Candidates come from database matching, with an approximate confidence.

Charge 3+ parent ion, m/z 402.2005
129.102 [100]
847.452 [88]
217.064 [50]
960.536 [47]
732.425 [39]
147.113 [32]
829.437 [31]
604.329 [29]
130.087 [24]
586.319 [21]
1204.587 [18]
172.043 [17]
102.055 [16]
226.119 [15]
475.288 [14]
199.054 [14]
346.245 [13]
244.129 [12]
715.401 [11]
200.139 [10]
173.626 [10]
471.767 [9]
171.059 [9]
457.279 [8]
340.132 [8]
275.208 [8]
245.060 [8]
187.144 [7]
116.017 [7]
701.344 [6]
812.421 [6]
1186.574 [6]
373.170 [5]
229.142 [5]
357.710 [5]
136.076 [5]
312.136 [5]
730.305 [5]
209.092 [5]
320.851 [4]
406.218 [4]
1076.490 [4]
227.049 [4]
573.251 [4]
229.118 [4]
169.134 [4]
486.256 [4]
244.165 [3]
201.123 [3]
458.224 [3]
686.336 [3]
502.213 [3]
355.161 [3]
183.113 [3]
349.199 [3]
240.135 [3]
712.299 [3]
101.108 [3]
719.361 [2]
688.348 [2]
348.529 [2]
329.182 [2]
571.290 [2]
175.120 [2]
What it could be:
* C(pyrocam)TLDKEEAKK	moderate
Fragment ions: 101.108 -> imm K, 102.055 -> imm E, 116.017 -> a1, 129.102 -> y1-H2O, 130.087 -> y1-NH3, 147.113 -> y1, 173.626 -> y3^2+, 200.139 -> internal AK, 201.123 -> internal LD-CO, 217.064 -> a2, 227.049 -> b2-H2O, 229.118 -> internal LD, 229.142 -> y4-H2O^2+, 244.129 -> internal DK, 245.060 -> b2, 275.208 -> y2, 320.851 -> y8^3+, 329.182 -> internal EAK, 340.132 -> b3-H2O, 346.245 -> y3, 355.161 -> internal DKE-H2O, 357.710 -> y6-H2O^2+, 373.170 -> internal DKE, 457.279 -> y4-H2O, 458.224 -> internal KEEA, 471.767 -> y8-H2O^2+, 475.288 -> y4, 486.256 -> internal LDKE, 502.213 -> internal DKEE, 586.319 -> y5-H2O, 604.329 -> y5, 712.299 -> b6-H2O, 715.401 -> y6-NH3, 730.305 -> b6, 732.425 -> y6, 829.437 -> y7-H2O, 847.452 -> y7, 960.536 -> y8, 1204.587 -> prec

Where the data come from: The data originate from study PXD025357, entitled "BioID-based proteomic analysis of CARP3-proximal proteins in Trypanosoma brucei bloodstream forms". organism=Trypanosoma brucei. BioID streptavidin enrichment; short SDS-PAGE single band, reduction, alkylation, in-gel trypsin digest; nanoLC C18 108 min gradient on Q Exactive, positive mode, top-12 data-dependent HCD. Enzyme: trypsin. Acquisition instrument: Q Exactive. The software merged each recognised isotope cluster into one peak at charge 1.